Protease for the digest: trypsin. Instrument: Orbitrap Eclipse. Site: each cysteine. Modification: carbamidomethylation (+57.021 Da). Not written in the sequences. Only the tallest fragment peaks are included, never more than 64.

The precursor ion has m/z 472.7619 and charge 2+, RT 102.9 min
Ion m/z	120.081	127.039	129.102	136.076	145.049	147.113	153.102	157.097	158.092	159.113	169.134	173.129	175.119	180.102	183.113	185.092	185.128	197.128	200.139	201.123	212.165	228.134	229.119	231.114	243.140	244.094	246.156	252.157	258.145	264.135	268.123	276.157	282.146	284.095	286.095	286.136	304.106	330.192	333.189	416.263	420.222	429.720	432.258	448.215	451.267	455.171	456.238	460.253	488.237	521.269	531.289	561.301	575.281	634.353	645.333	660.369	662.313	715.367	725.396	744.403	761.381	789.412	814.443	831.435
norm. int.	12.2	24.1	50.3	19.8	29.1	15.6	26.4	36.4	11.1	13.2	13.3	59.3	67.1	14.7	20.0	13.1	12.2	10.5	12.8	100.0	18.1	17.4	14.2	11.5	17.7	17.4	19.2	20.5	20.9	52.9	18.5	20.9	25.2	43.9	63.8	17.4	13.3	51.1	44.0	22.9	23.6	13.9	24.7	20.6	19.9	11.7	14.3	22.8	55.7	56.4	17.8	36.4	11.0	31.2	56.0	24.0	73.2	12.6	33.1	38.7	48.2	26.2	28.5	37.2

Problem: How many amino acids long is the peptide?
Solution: The peptide has 9 residues.

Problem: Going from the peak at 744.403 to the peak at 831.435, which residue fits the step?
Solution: Observed difference: 87.032. Matching residue: serine (S). Residue mass: 87.032.

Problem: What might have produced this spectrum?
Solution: LSVNDAVAR
Confidence: 99%

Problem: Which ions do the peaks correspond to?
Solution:
y1-NH3: 158.092
a2: 173.129
y1: 175.119
b2-H2O: 183.113
b2: 201.123
y2: 246.156
y4: 416.263
y5: 531.289
y6: 645.333
y7: 744.403
y8: 831.435
Apparently also in the isolation window: GVEVIDTGR (2+, m/z 473.25): b2 157.097, y3 333.189, y4 448.215, y5 561.301, y6 660.369, y7 789.412